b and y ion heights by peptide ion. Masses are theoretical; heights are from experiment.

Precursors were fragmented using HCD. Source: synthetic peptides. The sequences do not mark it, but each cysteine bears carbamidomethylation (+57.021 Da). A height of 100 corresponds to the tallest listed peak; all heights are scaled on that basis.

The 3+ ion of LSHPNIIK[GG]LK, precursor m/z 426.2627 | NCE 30
147.113 10 y(1)
201.123 2 b(2)
260.197 18 y(2)
275.143 5 b(5)^2+
308.213 1 y(4)^2+
331.685 1 b(6)^2+
338.182 30 b(3)
388.227 2 b(7)^2+
435.235 1 b(4)
470.303 9 y(7)^2+
502.335 100 y(3)
538.832 4 y(8)^2+
549.278 50 b(5)
582.348 13 y(9)^2+
615.419 35 y(4)
662.362 47 b(6)
728.503 5 y(5)
775.446 4 b(7)
842.546 4 y(6)
939.599 28 y(7)

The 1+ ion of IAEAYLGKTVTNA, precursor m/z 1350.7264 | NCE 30
185.128 11 b(2)
314.171 25 b(3)
385.208 41 b(4)
548.271 93 b(5)
633.357 59 y(6)
661.356 39 b(6)
690.378 94 y(7)
718.377 26 b(7)
803.462 28 y(8)
846.472 30 b(8)
947.520 100 b(9)
966.525 23 y(9)
1046.588 52 b(10)
1147.636 17 b(11)
1261.679 16 b(12)

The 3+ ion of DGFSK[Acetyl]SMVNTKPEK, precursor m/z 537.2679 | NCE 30
147.113 15 y(1)
173.056 13 b(2)
276.155 4 y(2)
301.679 2 y(5)^2+
320.124 14 b(3)
358.701 7 y(6)^2+
373.208 52 y(3)
407.156 5 b(4)
408.235 10 y(7)^2+
473.755 10 y(8)^2+
501.303 9 y(4)
517.271 46 y(9)^2+
602.324 49 y(10)^2+
645.840 100 y(11)^2+
664.294 4 b(6)
716.394 38 y(6)
719.374 16 y(12)^2+
747.885 3 y(13)^2+
815.462 24 y(7)
946.503 12 y(8)
1033.535 34 y(9)

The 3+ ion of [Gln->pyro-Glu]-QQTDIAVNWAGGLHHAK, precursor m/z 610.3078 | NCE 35
147.113 18 y(1)
218.150 17 y(2)
240.098 100 b(2)
331.690 1 y(6)^2+
341.146 23 b(3)
355.209 31 y(3)
360.201 7 y(7)^2+
395.720 6 y(8)^2+
456.173 45 b(4)
488.759 12 y(9)^2+
492.268 18 y(4)
545.781 22 y(10)^2+
569.257 5 b(5)
595.315 15 y(11)^2+
605.352 4 y(5)
630.833 21 y(12)^2+
640.294 4 b(6)
662.373 11 y(6)
687.375 7 y(13)^2+
719.395 66 y(7)
744.889 3 y(14)^2+
790.432 61 y(8)
795.413 3 y(15)^2+
976.511 22 y(9)
1090.554 21 y(10)
1189.623 5 y(11)
1260.660 3 y(12)

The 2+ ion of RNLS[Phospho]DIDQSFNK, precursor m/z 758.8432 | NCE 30
147.113 46 y(1)
261.156 100 y(2)
271.151 13 b(2)
384.235 20 b(3)
408.224 35 y(3)
495.256 46 y(4)
555.235 7 b(9)^2+
623.315 79 y(5)
666.261 26 b(5)
738.342 25 y(6)
779.345 30 b(6)
851.426 40 y(7)
894.372 59 b(7)
966.453 29 y(8)
1022.430 24 b(8)
1109.462 12 b(9)
1133.451 10 y(9)
1256.531 17 b(10)
1370.574 15 b(11)

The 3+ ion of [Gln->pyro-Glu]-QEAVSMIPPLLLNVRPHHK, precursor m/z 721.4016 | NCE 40
147.113 31 y(1)
241.082 31 b(2)
284.172 29 y(2)
312.119 57 b(3)
411.187 38 b(4)
498.219 36 b(5)
500.794 4 y(8)^2+
518.283 20 y(4)
557.336 7 y(9)^2+
613.878 7 y(10)^2+
662.404 38 y(11)^2+
674.385 12 y(5)
710.930 100 y(12)^2+
767.472 4 y(13)^2+
773.453 9 y(6)
871.487 5 b(16)^2+
887.496 26 y(7)
1000.580 35 y(8)
1113.664 27 y(9)
1226.748 14 y(10)
1323.801 32 y(11)
1420.854 16 y(12)

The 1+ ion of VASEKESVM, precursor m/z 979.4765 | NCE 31
171.113 16 b(2)
258.145 30 b(3)
387.187 30 b(4)
515.282 29 b(5)
593.296 44 y(5)
644.325 100 b(6)
722.339 8 y(6)
731.357 78 b(7)
809.371 16 y(7)
830.425 61 b(8)

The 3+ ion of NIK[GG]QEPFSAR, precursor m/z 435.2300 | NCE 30
175.119 21 y(1)
228.134 8 b(2)
235.640 2 b(3)^2+
246.156 8 y(2)
289.158 35 y(5)^2+
333.188 51 y(3)
470.272 12 b(3)
480.257 52 y(4)
529.767 2 b(8)^2+
538.778 5 y(8)^2+
577.309 100 y(5)
595.320 7 y(9)^2+
598.331 5 b(4)
706.352 11 y(6)
727.373 7 b(5)
834.410 5 y(7)

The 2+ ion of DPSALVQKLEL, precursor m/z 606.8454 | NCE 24
132.102 23 y(1)
213.087 13 b(2)
261.145 21 y(2)
300.119 20 b(3)
371.156 32 b(4)
374.229 5 y(3)
420.235 18 b(8)^2+
421.771 2 y(7)^2+
476.777 19 b(9)^2+
484.240 55 b(5)
500.806 3 y(9)^2+
502.324 19 y(4)
541.298 100 b(10)^2+
549.332 15 y(10)^2+
583.309 34 b(6)
630.382 33 y(5)
711.367 12 b(7)
729.451 52 y(6)
839.462 14 b(8)
842.535 39 y(7)
913.572 13 y(8)
952.546 38 b(9)
1000.604 10 y(9)
1081.589 20 b(10)